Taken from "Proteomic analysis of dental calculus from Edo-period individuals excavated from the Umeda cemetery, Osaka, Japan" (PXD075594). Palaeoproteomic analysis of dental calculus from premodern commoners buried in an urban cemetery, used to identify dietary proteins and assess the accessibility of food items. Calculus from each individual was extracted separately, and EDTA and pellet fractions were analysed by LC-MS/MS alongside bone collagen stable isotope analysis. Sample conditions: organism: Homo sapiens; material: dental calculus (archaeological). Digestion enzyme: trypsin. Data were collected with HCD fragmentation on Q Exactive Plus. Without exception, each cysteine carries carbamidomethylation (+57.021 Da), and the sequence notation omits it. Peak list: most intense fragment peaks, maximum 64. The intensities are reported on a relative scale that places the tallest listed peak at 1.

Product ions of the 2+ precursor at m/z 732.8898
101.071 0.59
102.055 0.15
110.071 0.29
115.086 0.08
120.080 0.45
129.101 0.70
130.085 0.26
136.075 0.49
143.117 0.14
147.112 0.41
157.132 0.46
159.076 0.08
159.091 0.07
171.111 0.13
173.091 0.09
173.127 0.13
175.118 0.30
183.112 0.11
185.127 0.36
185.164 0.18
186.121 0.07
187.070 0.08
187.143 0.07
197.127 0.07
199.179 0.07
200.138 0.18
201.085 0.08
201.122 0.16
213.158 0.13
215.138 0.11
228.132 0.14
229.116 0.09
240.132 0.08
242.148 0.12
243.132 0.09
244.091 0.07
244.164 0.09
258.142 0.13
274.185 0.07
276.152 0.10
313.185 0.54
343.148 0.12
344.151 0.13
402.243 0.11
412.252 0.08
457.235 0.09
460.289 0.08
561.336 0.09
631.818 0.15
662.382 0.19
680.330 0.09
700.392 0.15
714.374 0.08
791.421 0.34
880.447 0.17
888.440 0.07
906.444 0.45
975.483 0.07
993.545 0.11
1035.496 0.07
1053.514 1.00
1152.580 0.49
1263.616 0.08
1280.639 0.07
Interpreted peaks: {"y1 +R": 175.12, "y2 +V": 274.19, "y4 +SV": 460.29, "y5 +T": 561.34, "y6 +T": 662.38, "y7 +E": 791.42, "y8 +D": 906.44, "y9 +F": 1053.51, "y10 +V": 1152.58, "y11 +Q": 1280.64, "b2 +AL": 185.13, "b3 +Q": 313.19, "b4 +V": 412.25, "y8-H2O": 888.44, "y9-H2O": 1035.50, "y11-NH3": 1263.62, "y11-H2O++": 631.82, "a2": 157.13, "int(QV-CO)": 200.14, "int(QV)": 228.13, "int(LQ)": 242.15, "imm. Q": 101.07, "imm. E": 102.06, "imm. F": 120.08}
Match: ALQVFDETTSVVR [very high, 99%]
Modified residues: none
Formula: C64H105N17O22
Calculated mass: 1463.7620 Da
Precursor error: +2.1 ppm
Cleavages seen: 10 of 12
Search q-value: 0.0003
Observed mass: 1463.765 Da